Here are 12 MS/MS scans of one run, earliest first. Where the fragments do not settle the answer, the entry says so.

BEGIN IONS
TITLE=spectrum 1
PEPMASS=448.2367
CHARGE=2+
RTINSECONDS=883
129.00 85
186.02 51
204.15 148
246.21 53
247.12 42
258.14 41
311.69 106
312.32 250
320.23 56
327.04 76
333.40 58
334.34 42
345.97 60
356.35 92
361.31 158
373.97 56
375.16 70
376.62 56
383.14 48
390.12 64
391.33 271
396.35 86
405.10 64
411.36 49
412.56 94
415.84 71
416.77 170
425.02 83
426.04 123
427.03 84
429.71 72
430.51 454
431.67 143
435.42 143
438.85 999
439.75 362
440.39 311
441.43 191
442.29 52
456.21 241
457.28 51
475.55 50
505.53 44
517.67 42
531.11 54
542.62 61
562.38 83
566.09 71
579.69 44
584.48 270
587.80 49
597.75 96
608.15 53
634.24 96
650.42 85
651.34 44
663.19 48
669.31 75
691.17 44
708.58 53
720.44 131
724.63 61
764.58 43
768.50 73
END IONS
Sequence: C[+71.0371]HQPLAR
Confidence: 0.90
Protein match: Zyxin (ZYX, Q15942)
Organism: Homo sapiens
What each peak is:
438.85: p-H2O^2
440.39: b3
584.48: y5
312.32: b2
456.21: y4
361.31: y6^2 or b6^2
650.42: b5
246.21: y2
457.28: y4+i
651.34: b5+i

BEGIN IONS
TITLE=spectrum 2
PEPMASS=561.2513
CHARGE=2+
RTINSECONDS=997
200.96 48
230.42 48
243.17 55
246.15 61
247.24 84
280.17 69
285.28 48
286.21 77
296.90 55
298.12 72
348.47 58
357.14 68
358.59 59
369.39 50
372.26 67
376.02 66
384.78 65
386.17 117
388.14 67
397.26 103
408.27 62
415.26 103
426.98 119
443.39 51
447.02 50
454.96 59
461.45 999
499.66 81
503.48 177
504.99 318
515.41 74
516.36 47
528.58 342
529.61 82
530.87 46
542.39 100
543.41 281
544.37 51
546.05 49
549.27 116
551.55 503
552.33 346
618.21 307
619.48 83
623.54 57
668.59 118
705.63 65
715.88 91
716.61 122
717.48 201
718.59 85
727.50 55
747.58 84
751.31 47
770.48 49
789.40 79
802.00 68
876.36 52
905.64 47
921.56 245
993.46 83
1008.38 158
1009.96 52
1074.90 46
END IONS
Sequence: ISC[+71.0371]EDEQAR
Confidence: 0.90
Protein match: Tyrosine-protein phosphatase non-receptor type 12 (PTPN12, Q05209)
Organism: Homo sapiens
What each peak is:
461.45: y7^2
504.99: y8^2
618.21: y5
921.56: y7
503.48: y4
1008.38: y8
747.58: y6
619.48: b5
246.15: y2
876.36: b7

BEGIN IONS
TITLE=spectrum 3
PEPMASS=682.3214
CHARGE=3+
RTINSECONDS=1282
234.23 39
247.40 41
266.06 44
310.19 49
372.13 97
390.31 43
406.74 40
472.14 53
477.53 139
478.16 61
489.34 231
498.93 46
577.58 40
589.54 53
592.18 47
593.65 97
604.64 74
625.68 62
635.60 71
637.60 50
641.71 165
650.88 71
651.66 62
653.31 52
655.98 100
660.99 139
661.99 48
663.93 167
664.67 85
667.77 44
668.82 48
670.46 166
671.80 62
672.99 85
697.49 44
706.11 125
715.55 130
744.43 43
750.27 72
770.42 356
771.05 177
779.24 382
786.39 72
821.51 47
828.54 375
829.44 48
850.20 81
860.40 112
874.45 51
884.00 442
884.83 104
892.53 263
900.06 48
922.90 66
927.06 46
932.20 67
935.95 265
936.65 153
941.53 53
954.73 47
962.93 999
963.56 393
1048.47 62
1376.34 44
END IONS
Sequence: C[+71.0371]SQVQQDHLNQTDASATK
Confidence: 0.90
Protein match: Protein Hook homolog 1 (HOOK1, Q9UJC3)
Organism: Homo sapiens
What each peak is:
779.24: y14^2
828.54: y15^2
935.95: y17^2
892.53: y16^2
489.34: b4
477.53: y5
706.11: y13-H2O^2
860.40: b7
372.13: b3-H2O
593.65: y11^2
650.88: y12^2
1048.47: y10
821.51: y8
927.06: y17-H2O^2
390.31: b3
234.23: a2

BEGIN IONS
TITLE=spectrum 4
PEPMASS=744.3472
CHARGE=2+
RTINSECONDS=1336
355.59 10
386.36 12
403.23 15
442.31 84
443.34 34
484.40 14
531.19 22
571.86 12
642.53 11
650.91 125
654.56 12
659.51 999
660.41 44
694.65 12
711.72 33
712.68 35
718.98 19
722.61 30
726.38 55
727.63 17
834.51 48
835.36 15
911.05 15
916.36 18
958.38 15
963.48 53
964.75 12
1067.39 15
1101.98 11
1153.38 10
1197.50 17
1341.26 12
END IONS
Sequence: GLPEQEC[+71.0371]EQQQK
Confidence: 0.90
Protein match: Involucrin (IVL, P07476)
Organism: Homo sapiens
What each peak is:
659.51: y10^2
963.48: y7
834.51: y6
531.19: y4
835.36: y6+i

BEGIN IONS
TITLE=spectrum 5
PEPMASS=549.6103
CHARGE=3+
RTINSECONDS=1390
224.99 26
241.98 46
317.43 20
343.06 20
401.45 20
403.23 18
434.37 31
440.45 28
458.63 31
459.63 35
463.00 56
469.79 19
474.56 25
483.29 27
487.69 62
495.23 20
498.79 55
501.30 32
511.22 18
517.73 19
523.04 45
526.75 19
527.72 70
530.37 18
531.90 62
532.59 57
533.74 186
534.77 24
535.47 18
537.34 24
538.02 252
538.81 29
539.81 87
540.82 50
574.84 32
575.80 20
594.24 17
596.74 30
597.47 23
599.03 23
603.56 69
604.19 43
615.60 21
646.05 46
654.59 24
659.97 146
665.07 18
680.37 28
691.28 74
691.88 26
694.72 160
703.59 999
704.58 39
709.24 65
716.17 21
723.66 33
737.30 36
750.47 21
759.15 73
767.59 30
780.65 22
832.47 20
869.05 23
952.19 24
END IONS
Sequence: MAFLMSVSFNQLMK
Confidence: 0.60
What each peak is: no assignments

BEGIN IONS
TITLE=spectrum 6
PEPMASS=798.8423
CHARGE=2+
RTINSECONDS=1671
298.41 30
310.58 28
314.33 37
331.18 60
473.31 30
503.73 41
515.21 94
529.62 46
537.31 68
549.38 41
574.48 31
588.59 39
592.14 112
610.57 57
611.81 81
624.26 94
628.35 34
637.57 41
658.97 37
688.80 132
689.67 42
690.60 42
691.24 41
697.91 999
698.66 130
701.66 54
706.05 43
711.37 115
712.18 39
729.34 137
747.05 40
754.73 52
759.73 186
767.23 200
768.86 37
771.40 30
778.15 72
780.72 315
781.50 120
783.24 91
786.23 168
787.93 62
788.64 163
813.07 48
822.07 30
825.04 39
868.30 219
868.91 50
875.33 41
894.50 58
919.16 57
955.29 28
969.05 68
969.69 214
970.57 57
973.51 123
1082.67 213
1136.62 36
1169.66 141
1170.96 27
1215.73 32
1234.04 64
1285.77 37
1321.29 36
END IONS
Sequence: DSPQSLTDESC[+71.0371]SEK
Confidence: 0.90
Protein match: Melanophilin (MLPH, Q9BV36)
Organism: Homo sapiens
What each peak is:
697.91: y12^2
868.30: y7
1082.67: y9
1169.66: y10
729.34: b7
688.80: y12-H2O^2
973.51: b9
711.37: b7-H2O
624.26: y5
515.21: b5
537.31: y4
628.35: b6
955.29: b9-H2O

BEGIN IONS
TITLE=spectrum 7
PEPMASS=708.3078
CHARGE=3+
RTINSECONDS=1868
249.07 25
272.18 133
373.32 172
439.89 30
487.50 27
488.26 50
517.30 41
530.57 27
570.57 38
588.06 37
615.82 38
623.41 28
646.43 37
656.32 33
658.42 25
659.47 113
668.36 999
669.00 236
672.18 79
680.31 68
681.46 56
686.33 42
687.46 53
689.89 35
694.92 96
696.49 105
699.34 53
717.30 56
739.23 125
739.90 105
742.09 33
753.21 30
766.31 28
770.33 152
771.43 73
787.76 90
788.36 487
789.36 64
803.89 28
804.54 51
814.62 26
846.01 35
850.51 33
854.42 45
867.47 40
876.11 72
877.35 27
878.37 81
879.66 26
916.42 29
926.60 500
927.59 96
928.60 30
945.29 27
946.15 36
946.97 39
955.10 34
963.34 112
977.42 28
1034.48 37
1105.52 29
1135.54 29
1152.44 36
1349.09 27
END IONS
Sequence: SQEATEAAPSC[+71.0371]VGDM[+15.9949]ADTPR
Confidence: 0.90
Protein match: Septin-9 (SEPTIN9, Q9UHD8)
Organism: Homo sapiens
What each peak is:
668.36: y12^2
926.60: b18^2
788.36: b8
373.32: y3
770.33: b8-H2O
272.18: y2
739.23: y14^2
659.47: y12-H2O^2
694.92: y13-H2O^2
878.37: y8
771.43: b8-H2O+i
789.36: b8+i
717.30: b7
699.34: b7-H2O
488.26: y4
854.42: y16^2
517.30: b5
977.42: y9
623.41: b12^2
803.89: y15^2

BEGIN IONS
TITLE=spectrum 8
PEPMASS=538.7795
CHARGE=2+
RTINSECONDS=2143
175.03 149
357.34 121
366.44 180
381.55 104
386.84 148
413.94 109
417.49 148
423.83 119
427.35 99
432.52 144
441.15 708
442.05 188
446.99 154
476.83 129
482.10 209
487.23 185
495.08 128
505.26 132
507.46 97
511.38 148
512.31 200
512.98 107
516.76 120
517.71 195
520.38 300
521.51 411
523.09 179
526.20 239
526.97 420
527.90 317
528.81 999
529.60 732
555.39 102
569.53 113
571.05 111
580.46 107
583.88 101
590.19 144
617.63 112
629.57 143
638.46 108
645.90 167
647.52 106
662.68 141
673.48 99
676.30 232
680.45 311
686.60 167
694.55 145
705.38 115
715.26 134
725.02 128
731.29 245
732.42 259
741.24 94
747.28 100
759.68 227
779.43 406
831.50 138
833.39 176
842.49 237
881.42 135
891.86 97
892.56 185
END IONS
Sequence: ALIVDESC[+71.0371]R
Confidence: 0.90
Protein match: Phostensin (PPP1R18, Q6NYC8)
Organism: Homo sapiens
What each peak is:
779.43: y6
680.45: y5
512.31: b5
892.56: y7
446.99: y7^2
175.03: y1

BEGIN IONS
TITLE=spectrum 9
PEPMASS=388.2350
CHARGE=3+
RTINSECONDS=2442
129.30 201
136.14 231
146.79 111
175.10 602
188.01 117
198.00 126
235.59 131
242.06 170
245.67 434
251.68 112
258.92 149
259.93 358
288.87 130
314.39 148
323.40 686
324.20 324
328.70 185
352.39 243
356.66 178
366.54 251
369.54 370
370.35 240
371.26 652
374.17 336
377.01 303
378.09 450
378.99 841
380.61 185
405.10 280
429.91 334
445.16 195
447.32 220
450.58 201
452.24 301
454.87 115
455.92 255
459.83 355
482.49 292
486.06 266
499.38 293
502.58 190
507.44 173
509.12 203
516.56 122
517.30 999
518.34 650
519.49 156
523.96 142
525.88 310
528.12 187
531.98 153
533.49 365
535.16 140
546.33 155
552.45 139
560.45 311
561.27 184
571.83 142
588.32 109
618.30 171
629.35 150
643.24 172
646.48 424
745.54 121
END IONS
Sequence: KYLLQEQLK
Confidence: 0.95
Precursor error: +6.4 ppm
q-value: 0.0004
Protein match: Lon protease homolog, mitochondrial (LONP1, P36776)
Organism: Homo sapiens
Order not shown by the fragments: K1-L3, E6-Q7, L8-K9
What each peak is:
517.30: y4
323.40: y5^2
646.48: b5
452.24: b7^2
405.10: b3
136.14: Imm-Y

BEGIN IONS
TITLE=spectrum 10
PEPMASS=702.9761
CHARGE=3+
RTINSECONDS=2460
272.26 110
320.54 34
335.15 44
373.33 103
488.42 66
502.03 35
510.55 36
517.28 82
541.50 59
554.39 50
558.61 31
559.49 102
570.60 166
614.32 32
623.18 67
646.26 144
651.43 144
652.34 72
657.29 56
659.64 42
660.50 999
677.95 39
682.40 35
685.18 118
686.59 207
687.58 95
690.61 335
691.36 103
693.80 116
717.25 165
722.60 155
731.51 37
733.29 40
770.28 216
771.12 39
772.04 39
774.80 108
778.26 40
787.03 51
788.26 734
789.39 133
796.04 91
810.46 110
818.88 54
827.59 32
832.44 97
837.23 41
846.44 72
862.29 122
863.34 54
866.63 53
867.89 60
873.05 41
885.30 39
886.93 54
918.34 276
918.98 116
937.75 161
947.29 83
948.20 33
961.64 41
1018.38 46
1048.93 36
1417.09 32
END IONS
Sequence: SQEATEAAPSC[+71.0371]VGDMADTPR
Confidence: 0.90
Protein match: Septin-9 (SEPTIN9, Q9UHD8)
Organism: Homo sapiens
What each peak is:
660.50: y12^2
788.26: b8
690.61: y6
918.34: b18^2
770.28: b8-H2O
717.25: b7
722.60: y14-H2O^2
646.26: b6
789.39: b8+i
862.29: y8
810.46: b16^2
272.26: y2
774.80: b15^2
373.33: y3
559.49: y5 or y10-H2O^2
796.04: y15^2
517.28: b5
846.44: y16^2
488.42: y4
867.89: b17^2
863.34: y8+i
961.64: y9
873.05: y17-H2O^2
771.12: b8-H2O+i
885.30: b9
731.51: y14^2
614.32: b12-H2O^2

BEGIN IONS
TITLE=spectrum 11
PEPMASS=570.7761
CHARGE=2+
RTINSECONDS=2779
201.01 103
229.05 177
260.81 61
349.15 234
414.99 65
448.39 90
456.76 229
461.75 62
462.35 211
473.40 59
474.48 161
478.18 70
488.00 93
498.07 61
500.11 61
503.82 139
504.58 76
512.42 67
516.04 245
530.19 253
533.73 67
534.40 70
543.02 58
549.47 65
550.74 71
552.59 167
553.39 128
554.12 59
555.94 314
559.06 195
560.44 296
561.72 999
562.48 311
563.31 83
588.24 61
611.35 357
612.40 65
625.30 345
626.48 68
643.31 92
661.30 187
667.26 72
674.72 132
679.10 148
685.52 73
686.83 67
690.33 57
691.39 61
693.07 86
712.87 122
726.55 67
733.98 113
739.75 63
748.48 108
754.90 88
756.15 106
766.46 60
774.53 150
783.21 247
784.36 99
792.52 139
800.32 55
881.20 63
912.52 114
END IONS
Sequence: DLEGTYLC[+71.0371]R
Confidence: 0.90
Protein match: Intercellular adhesion molecule 1 (ICAM1, P05362)
Organism: Homo sapiens
What each peak is:
561.72: p-H2O^2
625.30: y4
783.21: y6
516.04: b5
349.15: y2
456.76: y7^2
462.35: y3
661.30: b6-H2O
229.05: b2
679.10: b6
792.52: b7
912.52: y7
201.01: a2
784.36: y6+i
626.48: y4+i
726.55: y5
414.99: b4
498.07: b5-H2O
766.46: y6-NH3

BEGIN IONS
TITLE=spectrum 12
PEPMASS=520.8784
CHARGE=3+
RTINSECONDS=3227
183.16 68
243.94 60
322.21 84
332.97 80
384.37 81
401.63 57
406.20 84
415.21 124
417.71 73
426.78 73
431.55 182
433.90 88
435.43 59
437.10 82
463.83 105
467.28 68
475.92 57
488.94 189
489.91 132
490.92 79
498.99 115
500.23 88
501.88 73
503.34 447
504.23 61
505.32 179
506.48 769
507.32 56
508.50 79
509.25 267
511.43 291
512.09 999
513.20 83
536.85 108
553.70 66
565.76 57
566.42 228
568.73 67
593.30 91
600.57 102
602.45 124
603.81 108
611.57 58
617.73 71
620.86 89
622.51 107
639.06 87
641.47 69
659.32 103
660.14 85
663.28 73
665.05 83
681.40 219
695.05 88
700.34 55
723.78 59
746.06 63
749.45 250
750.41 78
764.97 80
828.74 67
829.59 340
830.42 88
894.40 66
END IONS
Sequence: [Acetyl]-M[Oxidation]SGSM[Oxidation]ATAEASGSDGK
Confidence: 0.90
Precursor error: +3.5 ppm
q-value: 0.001
Protein match: Cytochrome b5 type B (CYB5B, O43169)
Organism: Homo sapiens
Order not shown by the fragments: M1-A6, T7-A10, S11-G12, S13-K16
What each peak is:
506.48: b10^2
639.06: b6
406.20: y4

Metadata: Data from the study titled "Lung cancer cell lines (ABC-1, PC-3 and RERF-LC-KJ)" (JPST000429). The biological source of the sample is Homo sapiens. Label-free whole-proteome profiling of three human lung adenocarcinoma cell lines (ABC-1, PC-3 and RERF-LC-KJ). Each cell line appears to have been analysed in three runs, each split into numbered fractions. Experimental condition: strain: ABC-1; material: cells; health: lung adenocarcinoma. The peptides result from digestion with trypsin. Run on LTQ Orbitrap, fragmented with CID. Fragment masses are of low resolution, good to about 0.5 m/z.